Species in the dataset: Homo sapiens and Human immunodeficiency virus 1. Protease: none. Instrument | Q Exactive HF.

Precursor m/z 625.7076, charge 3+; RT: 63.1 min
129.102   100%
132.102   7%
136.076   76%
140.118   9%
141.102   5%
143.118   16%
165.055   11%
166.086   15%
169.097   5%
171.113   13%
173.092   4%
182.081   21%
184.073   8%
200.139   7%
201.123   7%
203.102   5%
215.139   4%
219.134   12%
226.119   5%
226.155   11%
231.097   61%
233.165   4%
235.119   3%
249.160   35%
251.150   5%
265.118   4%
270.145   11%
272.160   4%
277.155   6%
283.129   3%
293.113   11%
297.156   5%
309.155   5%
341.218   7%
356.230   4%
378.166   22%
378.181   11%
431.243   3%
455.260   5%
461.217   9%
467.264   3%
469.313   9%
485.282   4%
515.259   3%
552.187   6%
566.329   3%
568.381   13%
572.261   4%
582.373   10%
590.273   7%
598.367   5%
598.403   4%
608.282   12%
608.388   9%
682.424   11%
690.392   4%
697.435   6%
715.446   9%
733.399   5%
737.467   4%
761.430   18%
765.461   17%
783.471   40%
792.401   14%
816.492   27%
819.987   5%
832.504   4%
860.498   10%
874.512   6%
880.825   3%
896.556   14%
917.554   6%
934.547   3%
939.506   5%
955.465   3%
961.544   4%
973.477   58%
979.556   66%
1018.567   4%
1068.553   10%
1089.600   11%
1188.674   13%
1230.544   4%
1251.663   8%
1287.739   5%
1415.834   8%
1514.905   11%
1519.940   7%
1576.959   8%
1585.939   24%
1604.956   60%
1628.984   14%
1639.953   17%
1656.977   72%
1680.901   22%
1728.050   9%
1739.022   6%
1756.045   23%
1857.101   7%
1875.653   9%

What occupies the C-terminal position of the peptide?
Residue: threonine (T).

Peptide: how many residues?
The peptide has 17 residues.

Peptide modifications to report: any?
No, there is none to report.

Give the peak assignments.
219.134 y2; 715.446 y7; 816.492 y8; 979.556 y9; 356.230 b3; 469.313 b4; 568.381 b5; 682.424 b6; 783.471 b7; 896.556 b8; 1415.834 b12; 1514.905 b13; 1585.939 b14; 1656.977 b15; 1756.045 b16; 201.123 y2-H2O; 272.160 y3-H2O; 598.367 y6-H2O; 697.435 y7-H2O; 961.544 y9-H2O; 226.119 b2-NH3; 226.155 b4-H2O++; 765.461 b7-H2O; 1639.953 b15-NH3; 819.987 b15-H2O++; 1739.022 b16-NH3; 1628.984 a15; 1728.050 a16; 341.218 int(NLL); 136.076 immonium Y

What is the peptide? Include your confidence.
KNLLVNTLYTVRVAAVT
Est. probability: 0.99
Lower-ranked matches: none in contention

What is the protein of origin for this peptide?
Sortilin-related receptor (SORL1, Q92673, Homo sapiens), residues 1711 to 1727.

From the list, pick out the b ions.
b3, b4, b5, b6, b7, b8, b12, b13, b14, b15 and b16.

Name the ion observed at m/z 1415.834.
The annotation at m/z 1415.834 is b12, which stands for the first 12 residues (KNLLVNTLYTVR), charge 1+.

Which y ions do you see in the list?
y2, y7, y8 and y9.